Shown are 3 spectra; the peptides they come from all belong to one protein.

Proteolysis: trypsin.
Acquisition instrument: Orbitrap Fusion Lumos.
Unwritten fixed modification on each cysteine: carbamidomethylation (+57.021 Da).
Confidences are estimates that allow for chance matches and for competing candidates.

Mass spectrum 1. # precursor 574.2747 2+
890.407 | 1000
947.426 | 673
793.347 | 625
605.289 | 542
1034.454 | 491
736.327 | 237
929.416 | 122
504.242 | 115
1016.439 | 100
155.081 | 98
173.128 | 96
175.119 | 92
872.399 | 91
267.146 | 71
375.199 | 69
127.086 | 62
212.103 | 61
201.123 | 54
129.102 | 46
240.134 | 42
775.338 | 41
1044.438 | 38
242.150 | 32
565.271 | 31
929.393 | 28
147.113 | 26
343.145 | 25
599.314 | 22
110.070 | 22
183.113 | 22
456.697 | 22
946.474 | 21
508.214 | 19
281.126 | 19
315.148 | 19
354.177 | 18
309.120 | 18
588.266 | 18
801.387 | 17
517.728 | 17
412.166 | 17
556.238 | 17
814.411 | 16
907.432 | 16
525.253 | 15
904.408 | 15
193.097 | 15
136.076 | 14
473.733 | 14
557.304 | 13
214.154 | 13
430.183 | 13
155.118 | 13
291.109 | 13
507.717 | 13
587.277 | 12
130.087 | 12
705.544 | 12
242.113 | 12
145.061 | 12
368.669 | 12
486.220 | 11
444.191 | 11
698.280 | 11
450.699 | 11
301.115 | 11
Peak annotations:
175.119,y1
375.199,y3
504.242,y4
605.289,y5
736.327,y6
368.669,y6++
793.347,y7
890.407,y8
947.426,y9
1034.454,y10
517.728,y10++
201.123,b2
587.277,y5-H2O
588.266,y5-NH3
775.338,y7-H2O
872.399,y8-H2O
929.416,y9-H2O
1016.439,y10-H2O
183.113,b2-H2O
240.134,b3-H2O
525.253,b6-H2O
173.128,a2
565.271,p-H2O++
127.086,GP-CO internal
145.061,SG internal
155.081,GP internal
212.103,GPG internal
242.113,SGP internal
343.145,GPGM internal
Match: LSGPGMTEAER, 99%

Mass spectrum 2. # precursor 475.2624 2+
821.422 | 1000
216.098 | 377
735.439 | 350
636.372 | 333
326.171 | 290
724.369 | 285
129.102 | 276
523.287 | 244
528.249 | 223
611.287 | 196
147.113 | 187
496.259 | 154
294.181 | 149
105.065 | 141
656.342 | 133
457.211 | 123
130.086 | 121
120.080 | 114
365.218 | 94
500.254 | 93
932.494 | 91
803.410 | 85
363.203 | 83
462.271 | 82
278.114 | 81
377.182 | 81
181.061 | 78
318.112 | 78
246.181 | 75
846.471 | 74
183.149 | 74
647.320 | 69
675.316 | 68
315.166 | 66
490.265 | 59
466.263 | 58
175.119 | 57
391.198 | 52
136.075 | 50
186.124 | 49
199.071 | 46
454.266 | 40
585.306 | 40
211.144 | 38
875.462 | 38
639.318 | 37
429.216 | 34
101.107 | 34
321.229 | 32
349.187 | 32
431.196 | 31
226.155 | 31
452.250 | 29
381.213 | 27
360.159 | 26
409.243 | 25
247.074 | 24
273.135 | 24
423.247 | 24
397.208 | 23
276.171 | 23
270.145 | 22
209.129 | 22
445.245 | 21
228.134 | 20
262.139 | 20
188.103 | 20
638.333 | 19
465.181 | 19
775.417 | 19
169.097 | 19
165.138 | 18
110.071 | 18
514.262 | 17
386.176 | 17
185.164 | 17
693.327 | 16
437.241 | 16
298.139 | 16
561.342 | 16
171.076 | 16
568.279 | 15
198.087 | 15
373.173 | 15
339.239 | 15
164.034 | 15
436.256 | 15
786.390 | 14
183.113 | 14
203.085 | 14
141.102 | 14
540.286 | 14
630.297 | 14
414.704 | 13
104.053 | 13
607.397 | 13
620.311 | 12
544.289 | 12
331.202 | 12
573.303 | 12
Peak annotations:
147.113,y1
294.181,y2
365.218,y3
496.259,y4
611.287,y5
724.369,y6
821.422,y7
226.155,b2
339.239,b3
454.266,b4
585.306,b5
656.342,b6
803.410,b7
129.102,y1-H2O
130.086,y1-NH3
276.171,y2-H2O
209.129,b2-NH3
321.229,b3-H2O
436.256,b4-H2O
437.241,b4-NH3
568.279,b5-NH3
638.333,b6-H2O
639.318,b6-NH3
786.390,b7-NH3
101.107,a1
775.417,a7
318.112,DMA internal
326.171,PLD internal
360.159,LDM internal
431.196,LDMA internal
457.211,PLDM internal
465.181,DMAF internal
528.249,PLDMA internal
675.316,PLDMAF internal
104.053,M immonium
120.080,F immonium
Match: KPLDMAFK, 99%
Further peaks fit a co-eluting peptide: SQVLGGYVK, 2+, precursor 475.77. Ions: b2 216.098, y2 246.181, b3 315.166, y3 409.243, y4 466.263, y5 523.287, y6 636.372, y7 735.439

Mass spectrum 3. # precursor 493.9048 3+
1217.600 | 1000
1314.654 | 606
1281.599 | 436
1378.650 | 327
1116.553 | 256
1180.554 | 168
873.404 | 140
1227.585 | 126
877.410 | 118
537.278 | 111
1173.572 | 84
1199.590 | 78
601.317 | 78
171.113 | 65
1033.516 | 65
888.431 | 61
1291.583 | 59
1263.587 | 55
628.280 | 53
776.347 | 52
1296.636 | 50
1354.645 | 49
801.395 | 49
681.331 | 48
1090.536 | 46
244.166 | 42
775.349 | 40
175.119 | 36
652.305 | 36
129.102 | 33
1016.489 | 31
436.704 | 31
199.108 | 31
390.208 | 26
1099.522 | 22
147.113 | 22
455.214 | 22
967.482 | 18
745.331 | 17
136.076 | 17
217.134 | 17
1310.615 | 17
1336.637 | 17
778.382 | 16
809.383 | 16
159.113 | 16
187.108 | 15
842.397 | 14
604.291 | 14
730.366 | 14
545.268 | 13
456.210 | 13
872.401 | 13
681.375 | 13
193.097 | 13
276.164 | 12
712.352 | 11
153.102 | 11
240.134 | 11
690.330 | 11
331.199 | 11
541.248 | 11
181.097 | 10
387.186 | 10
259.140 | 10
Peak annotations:
175.119,y1
276.164,y2
390.208,y3
537.278,y4
652.305,y5
877.410,y7
1033.516,y8
1180.554,y9
1281.599,y10
1378.650,y11
199.108,b2
259.140,y2-NH3
1016.489,y8-NH3
1116.553,y9-CH4SO
1217.600,y10-CH4SO
1263.587,y10-H2O
1314.654,y11-CH4SO
181.097,b2-H2O
171.113,a2
Match: TPTM(ox)RPQDFNTR, 99%
Further peaks fit a co-eluting peptide: IPFSHNDR, 2+, precursor 493.25. Ions: y4 541.248, y5 628.280, y6 775.349, y7 872.401

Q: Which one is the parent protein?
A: Uncharacterized protein (g.46380, A0A1B6GPX4, Cuerna arida).

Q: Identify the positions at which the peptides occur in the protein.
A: LSGPGMTEAER (32-42), KPLDMAFK (79-86), TPTMRPQDFNTR (152-163).

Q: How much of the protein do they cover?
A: Sequence coverage: 31/170 residues, 18%.